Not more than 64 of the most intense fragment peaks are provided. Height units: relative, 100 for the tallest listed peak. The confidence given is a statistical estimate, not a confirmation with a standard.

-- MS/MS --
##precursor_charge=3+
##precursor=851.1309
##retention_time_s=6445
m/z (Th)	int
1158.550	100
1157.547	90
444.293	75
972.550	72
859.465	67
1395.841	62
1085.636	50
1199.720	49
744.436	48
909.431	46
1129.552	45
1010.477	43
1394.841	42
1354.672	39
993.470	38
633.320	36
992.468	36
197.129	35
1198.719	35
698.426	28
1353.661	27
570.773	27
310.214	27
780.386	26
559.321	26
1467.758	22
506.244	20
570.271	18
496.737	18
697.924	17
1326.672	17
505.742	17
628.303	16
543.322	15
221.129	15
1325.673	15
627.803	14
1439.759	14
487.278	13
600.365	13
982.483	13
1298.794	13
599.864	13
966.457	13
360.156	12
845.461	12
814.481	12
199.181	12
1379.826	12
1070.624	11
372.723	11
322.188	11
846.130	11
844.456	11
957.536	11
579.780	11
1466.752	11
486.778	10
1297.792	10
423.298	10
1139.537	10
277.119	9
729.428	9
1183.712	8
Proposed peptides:
- RMPTFFETFPVLLLDK[Carbamidomethyl]DGIVR, 90%
Mods: carbamidomethylation on K16; Formula: C119H187N29O31S; Mass error: +1.6 ppm; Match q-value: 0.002; Protein match: Photosystem II CP47 reaction center protein (psbB, P37255); Taxon: Chlamydomonas reinhardtii; Order not fixed by the main ion series: R1-F5, G18-R21
Peak assignments: 444.293 (y4) | 559.321 (y5) | 744.436 (y6) | 372.723 (y6++) | 859.465 (y7) | 972.550 (y8) | 486.778 (y8++) | 1085.636 (y9) | 543.322 (y9++) | 1198.719 (y10) | 599.864 (y10++) | 1297.792 (y11) | 1394.841 (y12) | 697.924 (y12++) | 633.320 (b5) | 780.386 (b6) | 909.431 (b7) | 1010.477 (b8) | 505.742 (b8++) | 1157.547 (b9) | 627.803 (b10++) | 1353.661 (b11) | 1466.752 (b12) | 992.468 (b8-H2O) | 496.737 (b8-H2O++) | 1139.537 (b9-H2O) | 570.271 (b9-H2O++) | 982.483 (a8) | 1129.552 (a9) | 1325.673 (a11) | 845.461 (precursor-NH3+++) | 197.129 (internal PV) | 277.119 (internal FE) | 310.214 (internal PVL) | 423.298 (internal PVLL) | 506.244 (b8++ 13C) | 600.365 (y10++ 13C) | 628.303 (b10++ 13C) | 698.426 (y12++ 13C) | 993.470 (b8-H2O 13C) | 1158.550 (b9 13C) | 1199.720 (y10 13C) | 1298.794 (y11 13C) | 1326.672 (a11 13C) | 1354.672 (b11 13C) | 1395.841 (y12 13C)

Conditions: Derived from Chlamydomonas reinhardtii. Mildly lysed cells crosslinked with DMTMM, thylakoids purified and separated by BN-PAGE; LHL4 bands excised, re-crosslinked, in-gel digested; 180 min LC gradient, Orbitrap Exploris 480, stepped HCD, charge 3-8. The sample was digested using trypsin. Which instrument? Orbitrap Exploris 480.